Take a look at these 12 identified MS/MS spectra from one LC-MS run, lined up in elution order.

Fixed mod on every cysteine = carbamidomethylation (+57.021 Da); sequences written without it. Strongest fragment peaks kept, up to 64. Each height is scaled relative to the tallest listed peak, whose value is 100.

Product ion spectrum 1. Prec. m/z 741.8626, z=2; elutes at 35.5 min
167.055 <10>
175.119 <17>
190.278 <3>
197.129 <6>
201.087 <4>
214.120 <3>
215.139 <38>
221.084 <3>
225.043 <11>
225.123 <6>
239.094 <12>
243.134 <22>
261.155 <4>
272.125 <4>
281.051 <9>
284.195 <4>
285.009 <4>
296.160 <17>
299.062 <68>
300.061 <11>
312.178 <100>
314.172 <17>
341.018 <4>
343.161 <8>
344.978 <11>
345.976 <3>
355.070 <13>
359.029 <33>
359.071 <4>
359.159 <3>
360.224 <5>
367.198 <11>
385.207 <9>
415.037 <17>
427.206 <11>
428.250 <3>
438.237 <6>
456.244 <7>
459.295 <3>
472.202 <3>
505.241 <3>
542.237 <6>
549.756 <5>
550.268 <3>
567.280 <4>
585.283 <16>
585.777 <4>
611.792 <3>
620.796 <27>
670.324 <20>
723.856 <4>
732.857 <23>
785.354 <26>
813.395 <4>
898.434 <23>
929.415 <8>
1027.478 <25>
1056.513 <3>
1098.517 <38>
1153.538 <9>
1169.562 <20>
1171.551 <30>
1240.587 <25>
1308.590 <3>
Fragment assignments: y1+ +R (175.119) | y2+ +H (312.178) | y3+ +D (427.206) | y4+ +D (542.237) | y5+ +K (670.324) | y6+ +D (785.354) | y7+ +I (898.434) | y8+ +E (1027.478) | y9+ +A (1098.517) | y9++ (549.756) | y10+ +A (1169.562) | y11+ +A (1240.587) | y11++ (620.796) | b2+ +EI (243.134) | b3+ +A (314.172) | b4+ +A (385.207) | b5+ +A (456.244) | b6+ +E (585.283) | b8+ +ID (813.395) | b10+ +KD (1056.513) | b11+ +D (1171.551) | b12+ +H (1308.590) | y8-H2O++ (505.241) | y11-H2O++ (611.792) | b2-H2O+ (225.123) | b3-H2O+ (296.160) | b4-H2O+ (367.198) | b5-H2O+ (438.237) | b6-H2O+ (567.280) | b11-H2O+ (1153.538) | a2+ (215.139) | a5+ (428.250) | prec-H2O++ (732.857) | int AE (201.087) | int AAA (214.120) | int AAE (272.125) | int AAAE (343.161)
Top hit: EIAAAEIDKDDHR (very strong)
Mods: none
Molecular formula: C61H99N19O24
Share of listed intensity explained: 69%
Bond coverage: 11 of 12

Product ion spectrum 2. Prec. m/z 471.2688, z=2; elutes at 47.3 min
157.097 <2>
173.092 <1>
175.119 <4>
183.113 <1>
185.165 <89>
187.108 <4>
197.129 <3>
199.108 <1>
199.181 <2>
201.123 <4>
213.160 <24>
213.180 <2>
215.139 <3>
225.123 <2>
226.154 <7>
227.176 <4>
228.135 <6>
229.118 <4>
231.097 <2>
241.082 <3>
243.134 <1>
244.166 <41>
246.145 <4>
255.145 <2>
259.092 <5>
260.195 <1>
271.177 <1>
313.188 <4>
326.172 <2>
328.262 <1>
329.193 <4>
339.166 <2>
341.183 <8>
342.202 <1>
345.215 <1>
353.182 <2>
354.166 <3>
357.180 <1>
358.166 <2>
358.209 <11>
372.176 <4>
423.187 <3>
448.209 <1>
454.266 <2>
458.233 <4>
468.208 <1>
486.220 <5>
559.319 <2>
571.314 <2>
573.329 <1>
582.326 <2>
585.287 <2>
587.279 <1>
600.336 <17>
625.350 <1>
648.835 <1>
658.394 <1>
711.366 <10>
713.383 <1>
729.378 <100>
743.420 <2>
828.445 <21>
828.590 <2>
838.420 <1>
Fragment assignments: y2+ +PK (244.166) | y3+ +N (358.209) | y5+ +EL (600.336) | y6+ +E (729.378) | y7+ +V (828.445) | b2+ +LV (213.160) | b3+ +E (342.202) | y2-H2O+ (226.154) | y3-NH3+ (341.183) | y4-NH3+ (454.266) | y5-H2O+ (582.326) | y6-H2O+ (711.366) | a2+ (185.165) | int VE-CO (201.123) | int EL-CO (215.139) | int EL-H2O (225.123) | int LN (228.135) | int VE (229.118) | int EE-CO (231.097) | int EE-H2O (241.082) | int EL (243.134) | int EE (259.092) | int ELN-H2O (339.166) | int EEL-H2O (354.166) | int ELN (357.180) | int EEL (372.176) | int EELN (486.220)
Top hit: LVEELNPK (very strong)
Mods: none
Molecular formula: C42H72N10O14
Share of listed intensity explained: 84%
Bond coverage: 5 of 7

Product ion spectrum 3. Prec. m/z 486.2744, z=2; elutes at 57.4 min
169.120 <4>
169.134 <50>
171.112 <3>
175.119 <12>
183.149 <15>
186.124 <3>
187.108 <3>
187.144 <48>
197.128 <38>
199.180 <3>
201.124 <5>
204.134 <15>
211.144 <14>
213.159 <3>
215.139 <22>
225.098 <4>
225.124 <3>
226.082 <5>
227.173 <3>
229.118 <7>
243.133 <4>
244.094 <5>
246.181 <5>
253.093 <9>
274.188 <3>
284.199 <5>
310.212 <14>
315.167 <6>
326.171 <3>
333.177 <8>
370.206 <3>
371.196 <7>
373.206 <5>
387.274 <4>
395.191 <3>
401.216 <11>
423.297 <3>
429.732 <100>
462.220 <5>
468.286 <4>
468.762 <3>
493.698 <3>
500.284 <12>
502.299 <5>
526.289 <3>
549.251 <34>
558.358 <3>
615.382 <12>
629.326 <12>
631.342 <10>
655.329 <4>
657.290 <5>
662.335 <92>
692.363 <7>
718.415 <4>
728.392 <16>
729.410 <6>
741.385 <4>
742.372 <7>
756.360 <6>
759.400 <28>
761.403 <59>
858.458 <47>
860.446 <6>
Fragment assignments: y2+ +GK (204.134) | y3+ +E (333.177) | y4+ +E (462.220) | y5+ +S (549.251) | y6+ +L (662.335) | y7+ +V (761.403) | y8+ +P (858.458) | y8++ (429.732) | b2+ +IP (211.144) | b3+ +V (310.212) | b4+ +L (423.297) | y2-H2O+ (186.124) | y2-NH3+ (187.108) | y3-H2O+ (315.167) | a2+ (183.149) | int PV-CO (169.134) | int PV (197.128) | int LS (201.124) | int VL (213.159) | int PVLSE (526.289) | int PVLSEE (655.329)
Top hit: IPVLSEEGK (very strong)
Mods: none
Molecular formula: C43H74N10O15
Share of listed intensity explained: 61%
Bond coverage: 7 of 8
Probable co-eluting peptide: TLQEDIVR (2+, m/z 487.27): y1+ (175.119) | b2+ (215.139) | y2+ (274.188) | y3+ (387.274) | y4+ (502.299) | y5+ (631.342) | y6+ (759.400)

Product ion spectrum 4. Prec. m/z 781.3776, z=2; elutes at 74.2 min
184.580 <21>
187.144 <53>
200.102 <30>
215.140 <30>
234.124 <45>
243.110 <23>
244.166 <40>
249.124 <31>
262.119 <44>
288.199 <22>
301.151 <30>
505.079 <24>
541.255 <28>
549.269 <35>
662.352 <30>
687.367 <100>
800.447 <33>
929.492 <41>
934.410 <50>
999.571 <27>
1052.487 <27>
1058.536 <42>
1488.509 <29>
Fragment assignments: y6+ (687.367) | y7+ +L (800.447) | y8+ +E (929.492) | y9+ +E (1058.536) | b2+ +NF (262.119) | a2+ (234.124)
Top hit: NFNQEELPQTDVK (strong)
Mods: none
Molecular formula: C67H104N18O25
Share of listed intensity explained: 37%
Bond coverage: 5 of 12

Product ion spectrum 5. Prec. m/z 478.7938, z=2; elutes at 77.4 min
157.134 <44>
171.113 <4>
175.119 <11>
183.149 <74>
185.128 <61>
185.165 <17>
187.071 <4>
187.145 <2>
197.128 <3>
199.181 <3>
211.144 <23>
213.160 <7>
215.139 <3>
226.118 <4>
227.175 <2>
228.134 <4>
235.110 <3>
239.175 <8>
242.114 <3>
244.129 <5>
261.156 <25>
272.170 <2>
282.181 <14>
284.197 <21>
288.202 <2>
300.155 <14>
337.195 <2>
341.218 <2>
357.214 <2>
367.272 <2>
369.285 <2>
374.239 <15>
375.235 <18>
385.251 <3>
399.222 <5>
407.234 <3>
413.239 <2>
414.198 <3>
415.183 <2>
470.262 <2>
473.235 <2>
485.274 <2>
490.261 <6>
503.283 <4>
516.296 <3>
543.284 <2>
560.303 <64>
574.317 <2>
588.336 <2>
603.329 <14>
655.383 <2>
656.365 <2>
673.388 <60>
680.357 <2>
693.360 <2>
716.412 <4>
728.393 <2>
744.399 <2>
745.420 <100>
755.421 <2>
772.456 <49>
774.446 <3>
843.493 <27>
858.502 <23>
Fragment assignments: y2+ +NK (261.156) | y3+ +I (374.239) | y4+ +E (503.283) | y5+ +G (560.303) | y6+ +L (673.388) | y6++ (337.195) | y7+ +V (772.456) | y8+ +A (843.493) | b2+ +LA (185.128) | b3+ +V (284.197) | y2-NH3+ (244.129) | y3-NH3+ (357.214) | y4-H2O+ (485.274) | y6-H2O+ (655.383) | y6-NH3+ (656.365) | a2+ (157.134) | int AV (171.113) | int VL-CO (185.165) | int GE (187.071) | int VL (213.160) | int IN (228.134) | int LGE (300.155) | int AVLG (341.218) | int VLGE (399.222) | int LGEI (413.239) | int GEIN (414.198)
Top hit: LAVLGEINK (very strong)
Mods: none
Molecular formula: C43H77N11O13
Share of listed intensity explained: 56%
Bond coverage: 7 of 8

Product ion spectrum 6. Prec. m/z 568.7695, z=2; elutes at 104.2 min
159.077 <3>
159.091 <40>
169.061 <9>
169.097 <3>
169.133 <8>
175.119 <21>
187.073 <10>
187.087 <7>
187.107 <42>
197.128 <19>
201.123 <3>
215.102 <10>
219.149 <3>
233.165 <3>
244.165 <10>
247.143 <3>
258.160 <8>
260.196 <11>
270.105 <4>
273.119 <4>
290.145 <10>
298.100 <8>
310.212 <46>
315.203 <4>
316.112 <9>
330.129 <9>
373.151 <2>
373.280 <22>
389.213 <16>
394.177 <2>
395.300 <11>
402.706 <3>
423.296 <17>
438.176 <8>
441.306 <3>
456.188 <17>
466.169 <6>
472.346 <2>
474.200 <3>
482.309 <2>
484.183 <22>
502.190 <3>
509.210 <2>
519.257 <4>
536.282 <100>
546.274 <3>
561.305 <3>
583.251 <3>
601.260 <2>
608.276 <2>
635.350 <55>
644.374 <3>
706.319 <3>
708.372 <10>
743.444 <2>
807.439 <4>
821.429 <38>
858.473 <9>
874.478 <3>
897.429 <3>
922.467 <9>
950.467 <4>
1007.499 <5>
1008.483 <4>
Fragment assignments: y1+ +R (175.119) | y2+ +D (290.145) | y3+ +V (389.213) | y4+ +F (536.282) | y5+ +V (635.350) | y6+ +W (821.429) | y7+ +E (950.467) | y8+ +G (1007.499) | b2+ +EG (187.073) | b3+ +E (316.112) | b4+ +W (502.190) | b5+ +V (601.260) | y2-NH3+ (273.119) | y4-NH3+ (519.257) | y6-NH3++ (402.706) | b2-H2O+ (169.061) | b3-H2O+ (298.100) | b4-H2O+ (484.183) | b5-H2O+ (583.251) | a2+ (159.077) | a4+ (474.200) | int VF-CO (219.149) | int VF (247.143) | int GEW (373.151) | immonium W (159.091)
Top hit: EGEWVFVDR (very strong)
Mods: none
Molecular formula: C52H73N13O16
Share of listed intensity explained: 53%
Bond coverage: 8 of 8
Probable co-eluting peptide: DVDVFM(+15.99)VAPK (2+, m/z 568.79): b2+ (215.102) | y2+ (244.165) | y3+ (315.203) | b3+ (330.129) | y5+ (561.305) | y6+ (708.372) | y7+ (807.439) | y8+ (922.467)

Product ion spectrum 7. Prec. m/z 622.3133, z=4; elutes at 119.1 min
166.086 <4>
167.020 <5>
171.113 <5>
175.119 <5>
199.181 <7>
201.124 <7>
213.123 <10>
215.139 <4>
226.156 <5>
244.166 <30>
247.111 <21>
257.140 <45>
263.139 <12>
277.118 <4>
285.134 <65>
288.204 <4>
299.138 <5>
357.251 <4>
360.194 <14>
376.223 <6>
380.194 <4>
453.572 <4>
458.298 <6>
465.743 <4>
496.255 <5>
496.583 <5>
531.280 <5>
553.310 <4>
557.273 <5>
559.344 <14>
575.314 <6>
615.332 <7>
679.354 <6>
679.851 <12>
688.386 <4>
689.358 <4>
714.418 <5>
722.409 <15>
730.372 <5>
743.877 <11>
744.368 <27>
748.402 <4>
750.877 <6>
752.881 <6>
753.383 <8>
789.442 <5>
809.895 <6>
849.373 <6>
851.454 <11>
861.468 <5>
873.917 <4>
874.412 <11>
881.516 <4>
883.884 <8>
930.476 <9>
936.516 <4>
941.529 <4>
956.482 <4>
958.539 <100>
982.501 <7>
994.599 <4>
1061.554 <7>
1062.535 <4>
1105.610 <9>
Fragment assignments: y2+ +PK (244.166) | y3+ +L (357.251) | y4+ +T (458.298) | y5+ +T (559.344) | y6+ +Y (722.409) | y7+ +E (851.454) | y8+ +M (982.501) | y16++ (956.482) | b9+++ (360.194) | b13++ (752.881) | y2-H2O+ (226.156) | b5-H2O+ (557.273) | b9-NH3+ (1061.554) | b9-NH3++ (531.280) | b11-NH3++ (615.332) | b12-H2O++ (679.354) | b12-NH3++ (679.851) | b13-H2O++ (743.877) | b13-NH3++ (744.368) | b14-NH3++ (809.895) | b15-H2O++ (873.917) | b15-NH3++ (874.412) | b13++ iso1 (753.383)
Top hit: QGIFEPHRLPAEEMEYTTLPK (strong)
Mods: none
Molecular formula: C112H172N28O34S
Share of listed intensity explained: 34%
Bond coverage: 9 of 20

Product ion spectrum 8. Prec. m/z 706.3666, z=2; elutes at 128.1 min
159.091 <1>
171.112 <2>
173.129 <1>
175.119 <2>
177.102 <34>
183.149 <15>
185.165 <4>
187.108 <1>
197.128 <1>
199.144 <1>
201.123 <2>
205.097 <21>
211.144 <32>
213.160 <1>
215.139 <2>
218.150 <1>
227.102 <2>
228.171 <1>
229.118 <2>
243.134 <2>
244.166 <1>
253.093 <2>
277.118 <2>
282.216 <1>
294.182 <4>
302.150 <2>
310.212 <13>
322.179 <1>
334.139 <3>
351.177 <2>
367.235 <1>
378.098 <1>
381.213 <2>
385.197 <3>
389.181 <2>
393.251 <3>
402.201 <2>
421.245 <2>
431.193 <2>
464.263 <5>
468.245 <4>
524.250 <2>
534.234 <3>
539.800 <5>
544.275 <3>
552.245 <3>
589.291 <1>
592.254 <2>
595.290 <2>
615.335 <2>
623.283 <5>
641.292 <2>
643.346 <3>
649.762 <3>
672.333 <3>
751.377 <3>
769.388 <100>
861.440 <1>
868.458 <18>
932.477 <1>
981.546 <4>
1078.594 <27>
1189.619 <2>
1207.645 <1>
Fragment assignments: y2+ +AK (218.150) | y3+ +Y (381.213) | y4+ +S (468.245) | y6+ +GF (672.333) | y7+ +P (769.388) | y7++ (385.197) | y8+ +V (868.458) | y9+ +L (981.546) | y10+ +P (1078.594) | y10++ (539.800) | y11+ +E (1207.645) | b2+ +GF (205.097) | b3+ +E (334.139) | b4+ +P (431.193) | b5+ +L (544.275) | b6+ +V (643.346) | y2-NH3+ (201.123) | y7-H2O+ (751.377) | y11-H2O+ (1189.619) | a2+ (177.102) | int PL-CO (183.149) | int LV-CO (185.165) | int VP (197.128) | int PL (211.144) | int LV (213.160) | int EP (227.102) | int FE (277.118) | int PGF (302.150) | int PLV (310.212) | int LVPG (367.235) | int PGFS (389.181) | int PGFSY (552.245) | int PGFSYA (623.283)
Top hit: GFEPLVPGFSYAK (very strong)
Mods: none
Molecular formula: C69H98N14O18
Share of listed intensity explained: 85%
Bond coverage: 9 of 12

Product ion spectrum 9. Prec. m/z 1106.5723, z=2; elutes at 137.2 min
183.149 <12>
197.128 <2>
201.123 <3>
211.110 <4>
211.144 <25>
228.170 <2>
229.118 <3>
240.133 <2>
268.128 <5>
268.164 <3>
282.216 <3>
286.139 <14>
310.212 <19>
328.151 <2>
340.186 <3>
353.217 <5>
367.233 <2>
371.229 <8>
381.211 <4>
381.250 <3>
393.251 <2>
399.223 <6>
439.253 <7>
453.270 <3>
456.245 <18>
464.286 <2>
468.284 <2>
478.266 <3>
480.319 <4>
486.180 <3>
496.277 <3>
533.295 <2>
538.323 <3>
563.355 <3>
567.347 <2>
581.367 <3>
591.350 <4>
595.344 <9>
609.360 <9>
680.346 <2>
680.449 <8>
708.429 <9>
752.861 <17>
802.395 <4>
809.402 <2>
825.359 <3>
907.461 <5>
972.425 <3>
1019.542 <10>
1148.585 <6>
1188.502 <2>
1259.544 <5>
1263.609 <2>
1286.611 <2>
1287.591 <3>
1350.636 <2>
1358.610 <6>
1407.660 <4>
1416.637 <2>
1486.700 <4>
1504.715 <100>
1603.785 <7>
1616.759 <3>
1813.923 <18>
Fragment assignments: y5+ (533.295) | y7+ +EF (809.402) | y9+ +PL (1019.542) | y10+ +E (1148.585) | y11+ +D (1263.609) | y12+ +S (1350.636) | y13+ +G (1407.660) | y14+ +P (1504.715) | y14++ (752.861) | y15+ +V (1603.785) | y15++ (802.395) | y17+ +PL (1813.923) | y17++ (907.461) | b2+ +EV (229.118) | b3+ +G (286.139) | b4+ +L (399.223) | b5+ +P (496.277) | b6+ +L (609.360) | b7+ +V (708.429) | y2-H2O+ (228.170) | y14-H2O+ (1486.700) | b2-H2O+ (211.110) | b3-H2O+ (268.128) | b4-H2O+ (381.211) | b5-H2O+ (478.266) | b6-H2O+ (591.350) | a2+ (201.123) | a4+ (371.229) | a5+ (468.284) | a6+ (581.367) | int LP-CO (183.149) | int VP (197.128) | int LP (211.144) | int GLP (268.164) | int PLV (310.212) | int EPL (340.186) | int VGLP (367.233) | int GLPL (381.250) | int PLVPG (464.286) | int PGSDE (486.180)
Top hit: EVGLPLVPGSDEPLEFSEAVK (very strong)
Mods: none
Molecular formula: C100H158N22O34
Share of listed intensity explained: 77%
Bond coverage: 13 of 20

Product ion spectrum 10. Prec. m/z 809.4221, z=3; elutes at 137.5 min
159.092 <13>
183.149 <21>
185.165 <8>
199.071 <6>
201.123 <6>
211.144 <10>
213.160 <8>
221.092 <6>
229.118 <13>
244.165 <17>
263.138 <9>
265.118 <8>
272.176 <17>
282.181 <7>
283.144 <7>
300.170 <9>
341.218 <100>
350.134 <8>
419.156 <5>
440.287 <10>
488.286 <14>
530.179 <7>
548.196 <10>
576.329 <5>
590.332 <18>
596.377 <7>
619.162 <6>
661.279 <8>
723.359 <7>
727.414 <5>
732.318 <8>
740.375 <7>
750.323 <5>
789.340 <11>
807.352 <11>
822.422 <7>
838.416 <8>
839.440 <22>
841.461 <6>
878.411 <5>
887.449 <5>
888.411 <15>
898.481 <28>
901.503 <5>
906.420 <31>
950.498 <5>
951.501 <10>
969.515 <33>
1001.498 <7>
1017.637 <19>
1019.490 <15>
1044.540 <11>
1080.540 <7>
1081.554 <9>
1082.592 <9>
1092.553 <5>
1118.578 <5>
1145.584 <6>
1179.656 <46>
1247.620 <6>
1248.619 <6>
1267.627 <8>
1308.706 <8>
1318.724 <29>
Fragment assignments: y2+ +PK (244.165) | y3+ +P (341.218) | y4+ +V (440.287) | y6+ +GV (596.377) | y7+ +M (727.414) | y8+ +N (841.461) | y9+ +G (898.481) | y10+ +A (969.515) | y11+ +I (1082.592) | y12+ +P (1179.656) | y12++ (590.332) | y13+ +E (1308.706) | b3+ +EYG (350.134) | b7+ (750.323) | b8+ +G (807.352) | b9+ +V (906.420) | b11+ +IV (1118.578) | b12+ +E (1247.620) | b4-H2O+ (419.156) | b5-H2O+ (548.196) | b6-H2O+ (661.279) | b7-H2O+ (732.318) | b8-H2O+ (789.340) | b9-H2O+ (888.411) | b10-H2O+ (1001.498) | a2+ (265.118) | int PI-CO (183.149) | int VI-CO (185.165) | int VE-CO (201.123) | int PI (211.144) | int VI (213.160) | int YG (221.092) | int VE (229.118) | int PIA (282.181) | b12+ iso1 (1248.619)
Top hit: EYGSEIAGVIVEPIAGNMGVVPPK (very strong)
Mods: none
Molecular formula: C109H176N26O34S
Share of listed intensity explained: 64%
Bond coverage: 15 of 23

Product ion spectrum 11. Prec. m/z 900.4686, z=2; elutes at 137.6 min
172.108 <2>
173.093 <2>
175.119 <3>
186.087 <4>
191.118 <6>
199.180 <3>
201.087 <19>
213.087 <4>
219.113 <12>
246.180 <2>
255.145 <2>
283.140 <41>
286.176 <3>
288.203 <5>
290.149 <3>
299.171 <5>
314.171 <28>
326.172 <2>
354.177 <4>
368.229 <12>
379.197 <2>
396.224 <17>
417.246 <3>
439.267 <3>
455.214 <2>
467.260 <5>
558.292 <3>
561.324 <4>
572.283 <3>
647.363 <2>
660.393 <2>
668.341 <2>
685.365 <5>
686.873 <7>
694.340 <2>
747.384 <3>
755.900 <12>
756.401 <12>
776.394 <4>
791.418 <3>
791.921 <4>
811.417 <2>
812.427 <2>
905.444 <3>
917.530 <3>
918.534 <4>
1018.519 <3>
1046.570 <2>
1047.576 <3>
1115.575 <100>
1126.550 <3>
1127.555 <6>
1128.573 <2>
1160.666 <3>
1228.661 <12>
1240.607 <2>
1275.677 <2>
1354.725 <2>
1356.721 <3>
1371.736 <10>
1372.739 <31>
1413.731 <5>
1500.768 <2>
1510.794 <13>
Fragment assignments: y1+ +R (175.119) | y2+ +L (288.203) | y3+ +E (417.246) | y6+ +EMV (776.394) | y7+ +E (905.444) | y8+ +L (1018.519) | y9+ +P (1115.575) | y9++ (558.292) | y10+ +I (1228.661) | y11+ +Q (1356.721) | y12+ +G (1413.731) | y13+ +P (1510.794) | y13++ (755.900) | y14++ +A (791.418) | b2+ +AF (219.113) | b3+ +A (290.149) | b6+ +PGQ (572.283) | b7+ +I (685.365) | y13-NH3++ (747.384) | b7-NH3+ (668.341) | a2+ (191.118) | int GQ (186.087) | int PGQ (283.140) | int GQI (299.171) | int APGQ (354.177) | int PGQI (396.224) | y13++ iso1 (756.401) | y14++ iso1 (791.921)
Top hit: AFAPGQIPLEEMVELR (very strong)
Mods: none
Molecular formula: C81H130N20O24S
Share of listed intensity explained: 60%
Bond coverage: 12 of 15

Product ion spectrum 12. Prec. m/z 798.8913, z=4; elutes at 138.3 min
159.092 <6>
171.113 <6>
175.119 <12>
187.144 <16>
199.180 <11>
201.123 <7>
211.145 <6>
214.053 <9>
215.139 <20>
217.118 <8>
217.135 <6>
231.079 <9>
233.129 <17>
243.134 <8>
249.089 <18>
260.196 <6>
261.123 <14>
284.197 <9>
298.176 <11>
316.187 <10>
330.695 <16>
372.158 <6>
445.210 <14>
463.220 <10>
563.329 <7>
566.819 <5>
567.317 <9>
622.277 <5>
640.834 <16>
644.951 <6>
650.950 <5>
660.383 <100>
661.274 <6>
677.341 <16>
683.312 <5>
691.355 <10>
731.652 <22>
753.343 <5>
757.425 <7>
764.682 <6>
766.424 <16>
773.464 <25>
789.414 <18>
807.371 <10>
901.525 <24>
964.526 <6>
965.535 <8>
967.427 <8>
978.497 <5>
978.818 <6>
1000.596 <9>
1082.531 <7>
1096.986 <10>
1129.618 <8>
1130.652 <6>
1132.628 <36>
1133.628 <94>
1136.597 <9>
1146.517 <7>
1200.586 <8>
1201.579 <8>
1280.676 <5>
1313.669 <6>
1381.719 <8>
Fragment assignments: y1+ +R (175.119) | y4+ +FLQ (563.329) | y5+ +P (660.383) | y5++ (330.695) | y6+ +L (773.464) | y7+ +Q (901.525) | y8+ +V (1000.596) | b2+ +YP (261.123) | b11++ (661.274) | b16+++ (650.950) | b18++ +LE (1096.986) | b18+++ (731.652) | b19++ +V (1146.517) | b19+++ (764.682) | b20+++ +Q (807.371) | y13-H2O++ (789.414) | a2+ (233.129)
Top hit: YPYANPDEYAHLYEHSLEVQLPFLQR (strong)
Mods: none
Molecular formula: C149H210N36O43
Share of listed intensity explained: 37%
Bond coverage: 9 of 25

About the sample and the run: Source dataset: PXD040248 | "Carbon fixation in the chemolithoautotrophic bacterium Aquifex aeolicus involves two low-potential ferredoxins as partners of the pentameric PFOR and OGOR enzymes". The sample was obtained from Aquifex aeolicus. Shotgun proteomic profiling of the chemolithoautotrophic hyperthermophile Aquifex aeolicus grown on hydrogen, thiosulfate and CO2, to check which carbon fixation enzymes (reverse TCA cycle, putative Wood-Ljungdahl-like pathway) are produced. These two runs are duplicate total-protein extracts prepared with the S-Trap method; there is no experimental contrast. Recorded for this sample: strain: VF5; material: cells; medium: SME mineral medium with thiosulfate under H2/CO2; time: late exponential phase; extract: total protein extract (5% SDS), S-Trap digestion. Protein cleavage by trypsin. Spectra were acquired by HCD fragmentation; the instrument was Q Exactive.